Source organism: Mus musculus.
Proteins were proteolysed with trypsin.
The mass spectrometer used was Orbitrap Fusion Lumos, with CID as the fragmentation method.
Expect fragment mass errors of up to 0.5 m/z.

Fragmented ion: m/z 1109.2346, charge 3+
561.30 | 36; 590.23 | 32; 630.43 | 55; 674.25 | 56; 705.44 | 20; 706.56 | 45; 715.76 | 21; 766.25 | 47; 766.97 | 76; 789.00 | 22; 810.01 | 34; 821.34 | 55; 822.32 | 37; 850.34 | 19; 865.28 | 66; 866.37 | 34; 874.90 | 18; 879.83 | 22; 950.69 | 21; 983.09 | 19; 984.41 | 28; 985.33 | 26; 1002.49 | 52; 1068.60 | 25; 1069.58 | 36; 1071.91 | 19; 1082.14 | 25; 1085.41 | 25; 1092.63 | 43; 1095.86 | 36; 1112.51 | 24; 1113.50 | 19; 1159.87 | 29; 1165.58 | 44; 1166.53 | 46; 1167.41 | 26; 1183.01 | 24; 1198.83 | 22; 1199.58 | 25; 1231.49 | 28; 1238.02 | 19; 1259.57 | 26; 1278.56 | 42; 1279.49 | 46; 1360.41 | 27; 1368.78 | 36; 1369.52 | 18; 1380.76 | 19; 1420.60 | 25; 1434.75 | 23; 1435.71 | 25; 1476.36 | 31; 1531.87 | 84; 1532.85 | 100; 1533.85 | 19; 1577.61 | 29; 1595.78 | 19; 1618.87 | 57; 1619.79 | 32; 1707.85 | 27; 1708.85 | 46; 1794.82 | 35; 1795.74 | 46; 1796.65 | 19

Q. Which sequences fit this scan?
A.
#1 (+229.16)-DSEIFYQFTSFLSPGVIYHC(+57.02)DLTK(+229.16) - 99%

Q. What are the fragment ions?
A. {"y3": 590.23, "y4": 705.44, "y5": 865.28, "y6": 1002.49, "y7": 1165.58, "y8": 1278.56, "y10": 1434.75, "y11": 1531.87, "y12": 1618.87, "y12^2": 810.01, "b3": 561.30, "b4": 674.25, "b5": 821.34, "b6": 984.41, "b7": 1112.51, "b8": 1259.57, "b12": 1707.85, "b13": 1794.82, "b21^2": 1368.78, "b11-17": 1577.61, "b17-18^2": 1071.91, "b19^2 or a8": 1231.49, "b5 iso1": 822.32, "y5 iso1": 866.37, "b7 iso1": 1113.50, "y11 iso1": 1532.85, "y12 iso1": 1619.79, "b13 iso1": 1795.74}

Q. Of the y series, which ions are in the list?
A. y3, y4, y5, y6, y7, y8, y10, y11 and y12.

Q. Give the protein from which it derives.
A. Prolyl endopeptidase (Prep, Q9QUR6), residues 391 to 414.

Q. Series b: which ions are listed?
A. b3, b4, b5, b6, b7, b8, b12, b13 and b21.